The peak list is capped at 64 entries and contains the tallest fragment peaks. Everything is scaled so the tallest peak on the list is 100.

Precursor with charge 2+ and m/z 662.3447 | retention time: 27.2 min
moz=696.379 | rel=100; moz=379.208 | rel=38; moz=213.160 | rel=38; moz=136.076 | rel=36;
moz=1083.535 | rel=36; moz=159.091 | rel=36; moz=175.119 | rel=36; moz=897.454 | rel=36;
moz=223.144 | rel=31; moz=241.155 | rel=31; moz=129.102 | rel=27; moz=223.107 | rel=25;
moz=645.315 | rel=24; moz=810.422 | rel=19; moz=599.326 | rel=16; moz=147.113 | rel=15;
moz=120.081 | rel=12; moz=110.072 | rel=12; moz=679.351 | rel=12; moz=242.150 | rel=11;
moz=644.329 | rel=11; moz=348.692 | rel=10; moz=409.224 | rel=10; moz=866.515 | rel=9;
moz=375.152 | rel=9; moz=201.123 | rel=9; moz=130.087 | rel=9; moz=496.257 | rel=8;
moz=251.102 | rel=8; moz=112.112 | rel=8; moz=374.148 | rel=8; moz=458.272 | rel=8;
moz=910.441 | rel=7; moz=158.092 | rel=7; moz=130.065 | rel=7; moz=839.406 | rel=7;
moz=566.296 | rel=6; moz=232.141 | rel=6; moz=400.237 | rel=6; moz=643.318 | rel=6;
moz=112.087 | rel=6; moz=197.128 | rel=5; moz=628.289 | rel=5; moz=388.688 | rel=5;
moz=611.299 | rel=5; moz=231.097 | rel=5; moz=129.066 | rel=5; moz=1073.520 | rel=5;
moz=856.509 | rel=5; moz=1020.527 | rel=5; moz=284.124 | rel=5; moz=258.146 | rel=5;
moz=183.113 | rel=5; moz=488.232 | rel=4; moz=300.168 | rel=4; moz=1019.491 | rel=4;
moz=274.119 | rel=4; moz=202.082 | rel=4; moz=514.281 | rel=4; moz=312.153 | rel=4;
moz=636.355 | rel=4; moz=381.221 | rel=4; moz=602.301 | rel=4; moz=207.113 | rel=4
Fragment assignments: y1 +R (175.119); y6 (599.326); y6^2 (300.168); y7 +P (696.379); y7^2 (348.692); y8 +N (810.422); y9 +S (897.454); y10 +W (1083.535); b2 +(+26.02)-IT (241.155); y1-17 (158.092); y7-17 (679.351); b2-18 (223.144); b3-18 (409.224); b4-18 (496.257); a1 (112.112); a2 (213.160); int(GA) (129.066); int(SN) (202.082); int(WS) (274.119); imm R-17 (112.087); imm W (159.091)
Call: (+26.02)-ITWSNPPAQGAR
Est. probability: 80%

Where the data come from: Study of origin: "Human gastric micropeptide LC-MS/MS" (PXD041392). Species: Homo sapiens. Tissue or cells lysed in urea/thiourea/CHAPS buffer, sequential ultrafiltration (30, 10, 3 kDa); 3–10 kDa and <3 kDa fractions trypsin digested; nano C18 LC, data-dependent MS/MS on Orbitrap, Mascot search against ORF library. Conditions of this sample: extract: 3-10 kDa ultrafiltration fraction. Digestion protease: trypsin. These are HCD spectra acquired on Orbitrap Fusion Lumos.